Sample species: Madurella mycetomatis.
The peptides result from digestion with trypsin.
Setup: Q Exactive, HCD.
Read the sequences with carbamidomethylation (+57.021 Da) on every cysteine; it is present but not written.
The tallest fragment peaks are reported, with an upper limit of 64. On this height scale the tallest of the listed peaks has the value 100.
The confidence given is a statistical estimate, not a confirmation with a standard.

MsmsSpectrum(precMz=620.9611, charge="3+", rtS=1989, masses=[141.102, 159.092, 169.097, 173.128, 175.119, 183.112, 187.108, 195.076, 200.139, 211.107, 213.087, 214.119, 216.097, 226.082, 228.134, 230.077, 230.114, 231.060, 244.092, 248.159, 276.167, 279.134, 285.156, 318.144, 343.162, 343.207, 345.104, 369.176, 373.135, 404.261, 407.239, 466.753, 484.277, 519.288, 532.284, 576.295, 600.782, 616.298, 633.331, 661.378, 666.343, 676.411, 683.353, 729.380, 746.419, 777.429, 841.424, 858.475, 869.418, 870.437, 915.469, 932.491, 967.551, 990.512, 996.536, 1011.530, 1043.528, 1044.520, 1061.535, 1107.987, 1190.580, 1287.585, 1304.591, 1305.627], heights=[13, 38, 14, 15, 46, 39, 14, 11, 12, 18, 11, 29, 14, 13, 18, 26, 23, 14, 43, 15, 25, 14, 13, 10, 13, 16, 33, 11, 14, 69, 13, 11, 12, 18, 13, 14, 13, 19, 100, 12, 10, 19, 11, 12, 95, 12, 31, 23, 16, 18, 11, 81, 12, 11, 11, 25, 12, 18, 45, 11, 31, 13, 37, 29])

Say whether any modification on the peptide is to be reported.
No modifications to list.

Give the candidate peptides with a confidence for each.
1. LNDDVNEEWINDKTR	0.99

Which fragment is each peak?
{"175.119": "y1", "276.167": "y2", "404.261": "y3", "519.288": "y4", "633.331": "y5", "746.419": "y6", "932.491": "y7", "466.753": "y7++", "1061.535": "y8", "1190.580": "y9", "228.134": "b2", "343.162": "b3", "616.298": "y5-NH3", "729.380": "y6-NH3", "915.469": "y7-NH3", "1043.528": "y8-H2O", "1044.520": "y8-NH3", "1287.585": "y10-NH3", "211.107": "b2-NH3", "200.139": "a2", "214.119": "VN internal", "216.097": "NE-CO internal", "226.082": "NE-H2O internal", "230.077": "ND internal", "231.060": "DD internal", "244.092": "NE internal", "345.104": "NDD internal", "373.135": "NEE internal", "159.092": "W immonium"}